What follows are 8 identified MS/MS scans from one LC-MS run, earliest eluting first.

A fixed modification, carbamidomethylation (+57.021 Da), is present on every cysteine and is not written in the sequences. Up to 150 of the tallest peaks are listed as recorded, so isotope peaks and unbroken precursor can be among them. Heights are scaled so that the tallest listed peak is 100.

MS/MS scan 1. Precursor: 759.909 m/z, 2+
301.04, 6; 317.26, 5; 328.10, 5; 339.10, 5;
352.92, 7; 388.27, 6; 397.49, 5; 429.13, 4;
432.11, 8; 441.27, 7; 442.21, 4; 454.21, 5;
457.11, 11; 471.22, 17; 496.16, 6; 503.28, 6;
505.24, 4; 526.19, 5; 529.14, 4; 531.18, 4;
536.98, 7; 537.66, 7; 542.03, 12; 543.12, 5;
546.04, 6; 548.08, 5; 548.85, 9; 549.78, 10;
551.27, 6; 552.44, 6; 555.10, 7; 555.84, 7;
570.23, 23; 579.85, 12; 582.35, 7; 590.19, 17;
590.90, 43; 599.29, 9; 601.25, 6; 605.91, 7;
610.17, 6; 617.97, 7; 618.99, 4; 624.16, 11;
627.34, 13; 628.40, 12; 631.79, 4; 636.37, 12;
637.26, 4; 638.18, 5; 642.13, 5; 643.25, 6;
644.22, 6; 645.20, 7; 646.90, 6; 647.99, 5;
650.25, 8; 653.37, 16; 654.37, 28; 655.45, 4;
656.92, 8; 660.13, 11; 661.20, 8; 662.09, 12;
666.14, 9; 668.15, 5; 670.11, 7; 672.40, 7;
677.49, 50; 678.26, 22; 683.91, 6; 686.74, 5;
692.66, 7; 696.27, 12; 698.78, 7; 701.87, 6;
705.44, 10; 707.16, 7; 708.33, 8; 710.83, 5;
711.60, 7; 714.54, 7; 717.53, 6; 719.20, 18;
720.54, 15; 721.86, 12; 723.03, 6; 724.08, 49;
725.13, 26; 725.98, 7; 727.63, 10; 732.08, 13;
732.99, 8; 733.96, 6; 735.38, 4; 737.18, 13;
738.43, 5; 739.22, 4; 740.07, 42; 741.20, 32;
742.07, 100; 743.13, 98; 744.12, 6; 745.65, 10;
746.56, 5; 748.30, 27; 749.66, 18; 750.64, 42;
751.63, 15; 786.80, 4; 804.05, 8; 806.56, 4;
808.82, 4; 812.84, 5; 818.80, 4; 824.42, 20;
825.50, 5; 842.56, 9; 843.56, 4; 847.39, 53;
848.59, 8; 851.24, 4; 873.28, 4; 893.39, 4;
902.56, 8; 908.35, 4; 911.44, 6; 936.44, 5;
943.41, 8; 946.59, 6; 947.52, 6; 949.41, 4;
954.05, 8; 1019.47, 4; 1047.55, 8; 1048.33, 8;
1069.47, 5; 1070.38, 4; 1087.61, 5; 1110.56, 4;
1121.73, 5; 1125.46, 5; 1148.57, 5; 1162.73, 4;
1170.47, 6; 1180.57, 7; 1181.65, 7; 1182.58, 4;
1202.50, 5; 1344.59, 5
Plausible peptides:
  LGTVTTVVASSADAAR | 0.99
Modified residues: none | Monoisotopic mass: 1517.8049 Da | Backbone bonds with an ion: 10 of 15
Ions assigned:
317.26  y(3)
432.11  y(4)
503.28  y(5)
590.19  y(6)
677.49  y(7)
748.30  y(8)
847.39  y(9)
1047.55  y(11)
1148.57  y(12)
672.40  b(7)
842.56  b(9)
1087.61  b(12)
1202.50  b(13)
1344.59  b(15)
454.21  b(5)-H2O
654.37  b(7)-H2O
824.42  b(9)-H2O
911.44  b(10)-H2O
750.64  precursor-H2O++
655.45  b(7)-H2O M+1
825.50  b(9)-H2O M+1
843.56  b(9) M+1

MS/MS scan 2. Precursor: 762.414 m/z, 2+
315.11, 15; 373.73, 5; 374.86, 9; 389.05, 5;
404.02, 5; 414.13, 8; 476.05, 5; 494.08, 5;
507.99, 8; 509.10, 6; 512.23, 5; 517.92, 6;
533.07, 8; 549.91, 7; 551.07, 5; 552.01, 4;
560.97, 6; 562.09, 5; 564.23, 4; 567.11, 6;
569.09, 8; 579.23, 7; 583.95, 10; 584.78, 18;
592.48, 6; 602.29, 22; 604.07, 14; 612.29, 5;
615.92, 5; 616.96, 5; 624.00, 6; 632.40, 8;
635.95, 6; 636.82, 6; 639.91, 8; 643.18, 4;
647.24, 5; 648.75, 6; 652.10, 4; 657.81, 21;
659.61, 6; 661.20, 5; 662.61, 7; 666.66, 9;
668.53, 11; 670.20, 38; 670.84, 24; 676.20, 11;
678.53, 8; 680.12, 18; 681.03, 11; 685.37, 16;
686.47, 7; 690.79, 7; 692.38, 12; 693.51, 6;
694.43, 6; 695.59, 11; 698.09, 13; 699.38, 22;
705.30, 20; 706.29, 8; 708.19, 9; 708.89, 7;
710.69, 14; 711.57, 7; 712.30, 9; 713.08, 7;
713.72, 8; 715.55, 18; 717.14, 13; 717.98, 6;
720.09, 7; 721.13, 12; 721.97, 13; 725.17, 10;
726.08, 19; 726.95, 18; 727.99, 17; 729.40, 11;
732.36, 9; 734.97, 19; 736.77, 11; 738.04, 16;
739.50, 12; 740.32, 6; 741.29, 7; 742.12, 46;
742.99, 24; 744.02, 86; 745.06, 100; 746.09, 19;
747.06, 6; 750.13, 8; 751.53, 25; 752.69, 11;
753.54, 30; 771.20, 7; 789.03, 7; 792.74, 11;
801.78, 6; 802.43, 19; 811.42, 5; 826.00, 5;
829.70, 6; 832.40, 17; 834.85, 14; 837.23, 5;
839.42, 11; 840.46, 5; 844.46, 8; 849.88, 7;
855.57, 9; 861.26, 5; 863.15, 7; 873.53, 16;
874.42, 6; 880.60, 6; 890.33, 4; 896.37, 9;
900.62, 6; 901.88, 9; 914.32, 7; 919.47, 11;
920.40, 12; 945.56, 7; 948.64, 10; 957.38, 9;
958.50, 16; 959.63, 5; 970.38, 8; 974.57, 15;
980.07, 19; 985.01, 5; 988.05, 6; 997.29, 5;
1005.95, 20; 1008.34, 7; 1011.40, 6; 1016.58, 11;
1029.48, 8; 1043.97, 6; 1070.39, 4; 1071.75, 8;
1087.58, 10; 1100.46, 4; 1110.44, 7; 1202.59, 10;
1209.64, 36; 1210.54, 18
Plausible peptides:
  LAHDAALFGDVVPAK | 0.99
Modified residues: none | Monoisotopic mass: 1522.8144 Da | Backbone bonds with an ion: 11 of 14
Ions assigned:
315.11  y(3)
414.13  y(4)
685.37  y(7)
832.40  y(8)
945.56  y(9)
1016.58  y(10)
1087.58  y(11)
1202.59  y(12)
670.20  y(13)++
579.23  b(6)
692.38  b(7)
839.42  b(8)
896.37  b(9)
1011.40  b(10)
1110.44  b(11)
1209.64  b(12)
753.54  precursor-H2O++
686.47  y(7) M+1
693.51  b(7) M+1
840.46  b(8) M+1
1210.54  b(12) M+1

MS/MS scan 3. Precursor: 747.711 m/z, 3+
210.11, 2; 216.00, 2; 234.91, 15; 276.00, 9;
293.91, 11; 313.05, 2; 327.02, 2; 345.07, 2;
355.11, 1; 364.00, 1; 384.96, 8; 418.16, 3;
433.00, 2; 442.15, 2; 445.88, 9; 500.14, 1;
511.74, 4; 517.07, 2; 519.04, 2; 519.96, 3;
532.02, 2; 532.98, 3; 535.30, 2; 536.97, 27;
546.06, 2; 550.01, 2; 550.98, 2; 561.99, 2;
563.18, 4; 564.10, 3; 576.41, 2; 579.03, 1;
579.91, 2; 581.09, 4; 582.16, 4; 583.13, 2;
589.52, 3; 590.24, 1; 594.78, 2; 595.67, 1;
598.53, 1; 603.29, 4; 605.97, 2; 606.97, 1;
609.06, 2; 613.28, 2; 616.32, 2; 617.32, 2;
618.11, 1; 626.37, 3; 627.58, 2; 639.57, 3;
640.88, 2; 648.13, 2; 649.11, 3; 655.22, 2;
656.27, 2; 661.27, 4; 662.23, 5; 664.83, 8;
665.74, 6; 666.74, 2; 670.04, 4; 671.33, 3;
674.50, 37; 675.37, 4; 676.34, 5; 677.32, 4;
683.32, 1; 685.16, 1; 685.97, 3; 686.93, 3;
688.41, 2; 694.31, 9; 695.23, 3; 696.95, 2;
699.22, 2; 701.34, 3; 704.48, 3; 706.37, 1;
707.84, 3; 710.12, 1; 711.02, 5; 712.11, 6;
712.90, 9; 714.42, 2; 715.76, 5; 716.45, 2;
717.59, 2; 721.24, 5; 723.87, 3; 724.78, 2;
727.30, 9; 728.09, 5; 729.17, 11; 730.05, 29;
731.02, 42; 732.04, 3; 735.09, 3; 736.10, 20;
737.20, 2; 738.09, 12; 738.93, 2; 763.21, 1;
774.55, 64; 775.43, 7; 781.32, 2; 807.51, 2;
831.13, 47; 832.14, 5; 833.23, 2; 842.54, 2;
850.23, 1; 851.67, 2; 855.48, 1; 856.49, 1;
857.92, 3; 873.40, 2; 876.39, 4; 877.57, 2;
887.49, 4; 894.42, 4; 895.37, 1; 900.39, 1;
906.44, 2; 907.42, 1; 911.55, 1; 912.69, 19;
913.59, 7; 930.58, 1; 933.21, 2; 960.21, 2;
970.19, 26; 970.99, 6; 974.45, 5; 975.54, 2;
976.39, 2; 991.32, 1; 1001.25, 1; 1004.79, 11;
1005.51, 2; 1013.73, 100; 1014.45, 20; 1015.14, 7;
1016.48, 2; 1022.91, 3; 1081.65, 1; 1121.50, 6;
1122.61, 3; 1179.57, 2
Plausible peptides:
  SQSDYISIPVEGPYKPAAYR | 0.99
Modified residues: none | Monoisotopic mass: 2240.1113 Da | Backbone bonds with an ion: 8 of 19
Ions assigned:
576.41  y(10)++
384.96  y(10)+++
674.50  y(12)++
731.02  y(13)++
774.55  y(14)++
831.13  y(15)++
912.69  y(16)++
970.19  y(17)++
1013.73  y(18)++
418.16  b(4)
581.09  b(5)
694.31  b(6)
894.42  b(8)
712.90  y(19)-H2O+++
536.97  b(10)-H2O++
695.23  b(6) M+1
895.37  b(8) M+1

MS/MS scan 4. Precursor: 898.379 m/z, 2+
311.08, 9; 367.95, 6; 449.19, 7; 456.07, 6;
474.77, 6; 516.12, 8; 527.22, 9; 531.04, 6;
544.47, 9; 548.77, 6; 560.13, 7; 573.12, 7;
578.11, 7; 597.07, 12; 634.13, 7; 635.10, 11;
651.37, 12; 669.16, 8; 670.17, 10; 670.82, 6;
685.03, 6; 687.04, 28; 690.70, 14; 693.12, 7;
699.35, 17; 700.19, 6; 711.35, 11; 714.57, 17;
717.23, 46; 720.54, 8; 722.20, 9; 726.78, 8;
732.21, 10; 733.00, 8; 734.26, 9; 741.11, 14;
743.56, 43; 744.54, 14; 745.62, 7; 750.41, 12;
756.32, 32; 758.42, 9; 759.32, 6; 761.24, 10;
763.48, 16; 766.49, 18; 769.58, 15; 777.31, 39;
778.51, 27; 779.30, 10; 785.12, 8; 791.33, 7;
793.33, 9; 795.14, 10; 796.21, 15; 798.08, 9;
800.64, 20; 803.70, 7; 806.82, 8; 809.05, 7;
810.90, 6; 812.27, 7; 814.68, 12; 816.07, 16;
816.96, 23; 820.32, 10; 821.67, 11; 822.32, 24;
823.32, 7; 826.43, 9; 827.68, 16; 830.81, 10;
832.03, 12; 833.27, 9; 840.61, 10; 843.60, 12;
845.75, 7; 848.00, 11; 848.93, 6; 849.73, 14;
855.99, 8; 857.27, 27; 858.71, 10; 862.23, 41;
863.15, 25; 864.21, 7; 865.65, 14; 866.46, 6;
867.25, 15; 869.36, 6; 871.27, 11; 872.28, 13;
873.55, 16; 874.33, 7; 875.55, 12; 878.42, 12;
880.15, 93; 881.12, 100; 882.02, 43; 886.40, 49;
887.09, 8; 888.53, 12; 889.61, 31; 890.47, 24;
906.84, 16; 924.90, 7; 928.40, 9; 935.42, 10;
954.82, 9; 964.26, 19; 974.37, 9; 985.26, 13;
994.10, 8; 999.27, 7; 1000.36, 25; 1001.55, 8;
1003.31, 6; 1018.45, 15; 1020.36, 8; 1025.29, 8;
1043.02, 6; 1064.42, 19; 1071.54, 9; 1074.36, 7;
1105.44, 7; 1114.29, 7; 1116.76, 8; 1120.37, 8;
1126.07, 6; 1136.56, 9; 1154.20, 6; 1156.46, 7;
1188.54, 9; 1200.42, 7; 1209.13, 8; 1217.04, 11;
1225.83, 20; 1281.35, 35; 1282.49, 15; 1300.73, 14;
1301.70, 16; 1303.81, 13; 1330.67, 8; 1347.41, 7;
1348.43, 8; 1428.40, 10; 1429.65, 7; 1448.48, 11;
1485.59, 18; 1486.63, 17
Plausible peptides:
  YFGFGCEIDEETSNK | 0.90
Modified residues: only the fixed ones | Monoisotopic mass: 1794.7407 Da | Backbone bonds with an ion: 10 of 14
Ions assigned:
449.19  y(4)
578.11  y(5)
822.32  y(7)
935.42  y(8)
1064.42  y(9)
1281.35  y(11)
1428.40  y(12)
1485.59  y(13)
743.56  y(13)++
816.96  y(14)++
311.08  b(2)
367.95  b(3)
732.21  b(6)
974.37  b(8)
1347.41  b(11)
1448.48  b(12)
1200.42  b(10)-H2O
889.61  precursor-H2O++
823.32  y(7) M+1
1282.49  y(11) M+1
1486.63  y(13) M+1

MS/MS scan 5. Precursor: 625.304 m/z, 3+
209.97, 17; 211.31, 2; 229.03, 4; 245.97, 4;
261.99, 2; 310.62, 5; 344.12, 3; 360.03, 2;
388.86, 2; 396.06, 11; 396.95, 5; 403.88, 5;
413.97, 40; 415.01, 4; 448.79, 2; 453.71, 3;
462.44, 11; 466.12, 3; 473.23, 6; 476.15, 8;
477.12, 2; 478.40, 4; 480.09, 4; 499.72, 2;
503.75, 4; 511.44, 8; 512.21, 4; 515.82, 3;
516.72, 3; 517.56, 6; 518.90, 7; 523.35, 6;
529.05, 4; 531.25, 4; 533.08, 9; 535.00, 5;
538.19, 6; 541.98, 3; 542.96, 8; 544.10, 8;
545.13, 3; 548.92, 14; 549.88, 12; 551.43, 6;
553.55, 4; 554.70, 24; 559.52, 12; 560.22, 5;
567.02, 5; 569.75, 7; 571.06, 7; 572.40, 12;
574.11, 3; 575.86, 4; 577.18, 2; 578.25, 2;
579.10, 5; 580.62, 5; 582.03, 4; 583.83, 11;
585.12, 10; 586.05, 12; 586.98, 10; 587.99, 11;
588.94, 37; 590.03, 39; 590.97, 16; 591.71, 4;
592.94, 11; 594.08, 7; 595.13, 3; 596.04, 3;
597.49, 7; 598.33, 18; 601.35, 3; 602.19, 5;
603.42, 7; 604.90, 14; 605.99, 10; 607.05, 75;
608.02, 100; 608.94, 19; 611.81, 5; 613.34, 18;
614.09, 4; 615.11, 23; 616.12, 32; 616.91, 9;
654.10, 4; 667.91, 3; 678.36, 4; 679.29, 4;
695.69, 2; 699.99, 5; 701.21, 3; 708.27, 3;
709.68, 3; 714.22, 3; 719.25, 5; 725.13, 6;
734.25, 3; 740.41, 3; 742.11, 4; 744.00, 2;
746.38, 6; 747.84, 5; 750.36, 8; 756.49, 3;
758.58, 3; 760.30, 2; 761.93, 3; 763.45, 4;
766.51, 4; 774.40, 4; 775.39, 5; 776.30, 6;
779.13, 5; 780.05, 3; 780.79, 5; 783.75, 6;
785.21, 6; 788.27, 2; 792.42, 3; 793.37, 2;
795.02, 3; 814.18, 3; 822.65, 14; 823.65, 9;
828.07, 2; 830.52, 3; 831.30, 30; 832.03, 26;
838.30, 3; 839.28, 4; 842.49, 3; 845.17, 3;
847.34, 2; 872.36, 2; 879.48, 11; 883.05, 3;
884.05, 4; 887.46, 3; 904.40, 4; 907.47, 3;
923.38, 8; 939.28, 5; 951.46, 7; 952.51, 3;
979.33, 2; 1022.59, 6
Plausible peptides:
  VLPYSDYIFGNETEAR | 0.90
Modified residues: none | Monoisotopic mass: 1872.8894 Da | Backbone bonds with an ion: 6 of 15
Ions assigned:
776.30  y(7)
923.38  y(8)
462.44  y(8)++
831.30  y(14)++
473.23  b(4)
560.22  b(5)
951.46  b(8)
750.36  b(13)++
952.51  b(8) M+1

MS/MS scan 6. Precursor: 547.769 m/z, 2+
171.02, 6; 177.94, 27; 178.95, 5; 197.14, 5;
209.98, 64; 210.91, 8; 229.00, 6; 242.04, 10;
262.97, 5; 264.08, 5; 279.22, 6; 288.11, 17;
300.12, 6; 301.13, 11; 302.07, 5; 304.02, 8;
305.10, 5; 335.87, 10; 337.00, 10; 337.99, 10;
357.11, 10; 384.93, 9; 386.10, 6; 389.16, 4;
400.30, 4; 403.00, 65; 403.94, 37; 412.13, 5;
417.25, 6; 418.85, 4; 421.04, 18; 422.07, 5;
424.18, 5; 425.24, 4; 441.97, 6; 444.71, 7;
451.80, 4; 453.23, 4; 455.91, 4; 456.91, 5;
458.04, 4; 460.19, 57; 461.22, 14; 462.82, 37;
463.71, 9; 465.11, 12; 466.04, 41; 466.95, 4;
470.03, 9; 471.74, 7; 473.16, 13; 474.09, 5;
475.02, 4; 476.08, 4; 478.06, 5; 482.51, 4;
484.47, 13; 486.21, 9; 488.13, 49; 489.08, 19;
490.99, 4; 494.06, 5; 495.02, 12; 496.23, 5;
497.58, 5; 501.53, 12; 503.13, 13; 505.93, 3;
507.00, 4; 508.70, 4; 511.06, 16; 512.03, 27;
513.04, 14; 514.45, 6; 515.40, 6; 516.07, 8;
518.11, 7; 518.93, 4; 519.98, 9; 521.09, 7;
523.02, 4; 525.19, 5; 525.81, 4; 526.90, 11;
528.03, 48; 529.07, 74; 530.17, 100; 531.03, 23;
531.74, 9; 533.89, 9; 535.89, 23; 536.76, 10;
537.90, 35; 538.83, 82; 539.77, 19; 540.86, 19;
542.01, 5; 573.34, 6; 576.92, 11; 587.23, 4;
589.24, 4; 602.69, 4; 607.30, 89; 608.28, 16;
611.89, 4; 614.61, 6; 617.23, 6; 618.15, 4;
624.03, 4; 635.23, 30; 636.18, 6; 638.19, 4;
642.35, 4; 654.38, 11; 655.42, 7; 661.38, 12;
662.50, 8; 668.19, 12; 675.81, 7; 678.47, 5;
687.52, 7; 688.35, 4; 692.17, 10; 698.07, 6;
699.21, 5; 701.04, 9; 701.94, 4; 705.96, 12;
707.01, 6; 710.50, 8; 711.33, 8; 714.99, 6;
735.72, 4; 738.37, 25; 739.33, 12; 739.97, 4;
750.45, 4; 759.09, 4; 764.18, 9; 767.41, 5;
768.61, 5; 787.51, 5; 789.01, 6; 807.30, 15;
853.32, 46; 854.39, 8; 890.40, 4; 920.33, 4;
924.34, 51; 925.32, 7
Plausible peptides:
  GLADMFGDLR | 0.99
Modified residues: none | Monoisotopic mass: 1093.5226 Da | Backbone bonds with an ion: 8 of 9
Ions assigned:
288.11  y(2)
460.19  y(4)
607.30  y(5)
738.37  y(6)
853.32  y(7)
924.34  y(8)
462.82  y(8)++
171.02  b(2)
242.04  b(3)
357.11  b(4)
488.13  b(5)
635.23  b(6)
692.17  b(7)
807.30  b(8)
920.33  b(9)
589.24  y(5)-H2O
617.23  b(6)-H2O
538.83  precursor-H2O++
461.22  y(4) M+1
489.08  b(5) M+1
608.28  y(5) M+1
636.18  b(6) M+1
739.33  y(6) M+1
854.39  y(7) M+1
925.32  y(8) M+1

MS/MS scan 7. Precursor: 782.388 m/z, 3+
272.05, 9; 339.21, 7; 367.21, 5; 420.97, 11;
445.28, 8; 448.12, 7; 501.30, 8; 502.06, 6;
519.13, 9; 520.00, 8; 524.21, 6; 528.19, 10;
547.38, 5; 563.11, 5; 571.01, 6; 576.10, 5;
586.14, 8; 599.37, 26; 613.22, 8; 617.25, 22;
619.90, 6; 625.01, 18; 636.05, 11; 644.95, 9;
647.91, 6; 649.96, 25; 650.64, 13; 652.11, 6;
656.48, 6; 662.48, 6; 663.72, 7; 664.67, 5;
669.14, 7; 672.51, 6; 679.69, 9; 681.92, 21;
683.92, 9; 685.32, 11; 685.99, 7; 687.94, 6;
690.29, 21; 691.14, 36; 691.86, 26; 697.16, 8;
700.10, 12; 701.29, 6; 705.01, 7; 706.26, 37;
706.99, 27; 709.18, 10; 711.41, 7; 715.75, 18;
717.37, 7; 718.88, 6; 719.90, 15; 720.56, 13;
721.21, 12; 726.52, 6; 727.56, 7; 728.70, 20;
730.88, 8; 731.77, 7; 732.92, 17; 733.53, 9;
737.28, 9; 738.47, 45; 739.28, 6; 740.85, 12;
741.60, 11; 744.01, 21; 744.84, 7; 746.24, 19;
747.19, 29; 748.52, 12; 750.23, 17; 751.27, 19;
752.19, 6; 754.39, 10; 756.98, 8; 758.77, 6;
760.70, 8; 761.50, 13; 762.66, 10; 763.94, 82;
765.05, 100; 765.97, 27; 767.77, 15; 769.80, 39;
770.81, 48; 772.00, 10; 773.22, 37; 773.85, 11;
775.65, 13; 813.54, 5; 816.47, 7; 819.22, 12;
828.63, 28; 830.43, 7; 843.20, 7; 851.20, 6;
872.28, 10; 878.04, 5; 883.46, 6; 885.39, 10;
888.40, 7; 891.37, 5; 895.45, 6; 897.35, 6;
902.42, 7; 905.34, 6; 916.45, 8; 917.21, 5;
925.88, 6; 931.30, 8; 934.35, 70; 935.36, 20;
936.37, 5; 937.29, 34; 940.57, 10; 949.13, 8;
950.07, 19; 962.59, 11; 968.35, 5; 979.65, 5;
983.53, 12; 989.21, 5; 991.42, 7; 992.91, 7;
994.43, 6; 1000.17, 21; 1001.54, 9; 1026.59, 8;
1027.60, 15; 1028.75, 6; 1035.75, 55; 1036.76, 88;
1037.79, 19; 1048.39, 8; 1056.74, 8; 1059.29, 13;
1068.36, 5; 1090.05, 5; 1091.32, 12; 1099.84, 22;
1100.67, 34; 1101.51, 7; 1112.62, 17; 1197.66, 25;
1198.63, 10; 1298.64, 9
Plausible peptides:
  VEEALKEALEWLDENQTAEK | 0.99
Modified residues: none | Monoisotopic mass: 2344.1434 Da | Backbone bonds with an ion: 14 of 19
Ions assigned:
448.12  y(4)
690.29  y(6)
934.35  y(8)
617.25  y(10)++
681.92  y(11)++
738.47  y(12)++
773.85  y(13)++
902.42  y(15)++
1059.29  y(18)++
983.53  b(9)
1112.62  b(10)
1298.64  b(11)
649.96  b(11)++
706.26  b(12)++
763.94  b(13)++
828.63  b(14)++
885.39  b(15)++
1000.17  b(17)++
1035.75  b(18)++
765.05  y(13)-H2O++
935.36  y(8) M+1

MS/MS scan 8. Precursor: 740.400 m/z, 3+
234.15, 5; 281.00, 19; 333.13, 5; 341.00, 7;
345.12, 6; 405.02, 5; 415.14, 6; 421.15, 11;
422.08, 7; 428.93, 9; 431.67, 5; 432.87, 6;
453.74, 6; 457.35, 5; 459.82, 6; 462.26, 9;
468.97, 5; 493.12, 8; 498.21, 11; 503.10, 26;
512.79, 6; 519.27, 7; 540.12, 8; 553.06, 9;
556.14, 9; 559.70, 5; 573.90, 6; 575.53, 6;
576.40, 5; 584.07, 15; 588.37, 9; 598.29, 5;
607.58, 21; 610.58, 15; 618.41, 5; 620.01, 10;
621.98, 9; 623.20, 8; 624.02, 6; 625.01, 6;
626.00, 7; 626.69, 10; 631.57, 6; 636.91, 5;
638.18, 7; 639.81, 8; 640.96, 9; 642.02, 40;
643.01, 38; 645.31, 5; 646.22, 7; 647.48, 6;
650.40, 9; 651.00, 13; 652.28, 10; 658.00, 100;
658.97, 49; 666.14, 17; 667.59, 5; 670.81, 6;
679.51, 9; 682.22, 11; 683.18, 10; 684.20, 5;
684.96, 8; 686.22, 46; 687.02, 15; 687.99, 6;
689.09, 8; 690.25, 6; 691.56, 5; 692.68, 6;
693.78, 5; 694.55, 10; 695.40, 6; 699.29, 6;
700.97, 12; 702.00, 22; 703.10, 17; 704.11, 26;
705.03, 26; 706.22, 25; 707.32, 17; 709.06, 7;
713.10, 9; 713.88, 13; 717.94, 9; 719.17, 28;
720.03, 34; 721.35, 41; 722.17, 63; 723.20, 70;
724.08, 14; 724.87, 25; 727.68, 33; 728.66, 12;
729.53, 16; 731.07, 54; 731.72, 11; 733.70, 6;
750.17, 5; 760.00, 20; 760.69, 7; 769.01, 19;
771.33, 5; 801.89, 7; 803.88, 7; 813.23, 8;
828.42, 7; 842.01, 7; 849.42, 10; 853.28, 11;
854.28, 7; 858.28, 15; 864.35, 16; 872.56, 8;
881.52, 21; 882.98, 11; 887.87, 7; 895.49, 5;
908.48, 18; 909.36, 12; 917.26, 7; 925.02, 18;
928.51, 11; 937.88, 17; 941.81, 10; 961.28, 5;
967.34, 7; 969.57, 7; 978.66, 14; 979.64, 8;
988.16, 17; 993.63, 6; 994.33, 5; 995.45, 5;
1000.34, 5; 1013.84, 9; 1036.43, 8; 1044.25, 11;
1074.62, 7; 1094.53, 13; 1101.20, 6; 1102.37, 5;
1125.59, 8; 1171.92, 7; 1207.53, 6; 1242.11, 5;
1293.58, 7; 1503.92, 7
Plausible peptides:
  MVNLGPAPGSAVFNFVITGLSK | 0.90
Modified residues: none | Monoisotopic mass: 2218.1820 Da | Backbone bonds with an ion: 13 of 21
Ions assigned:
234.15  y(2)
618.41  y(6)
864.35  y(8)
978.66  y(9)
1125.59  y(10)
720.03  y(14)++
769.01  y(15)++
853.28  y(17)++
881.52  y(18)++
937.88  y(19)++
345.12  b(3)
995.45  b(11)
1094.53  b(12)
858.28  b(17)++
908.48  b(18)++
498.21  b(11)++ or b(5)-NH3
979.64  y(9) M+1

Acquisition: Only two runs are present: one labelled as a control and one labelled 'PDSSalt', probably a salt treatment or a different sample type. enzyme=trypsin. Ions fragmented via CID. Fragment masses are of low resolution, good to about 0.5 m/z.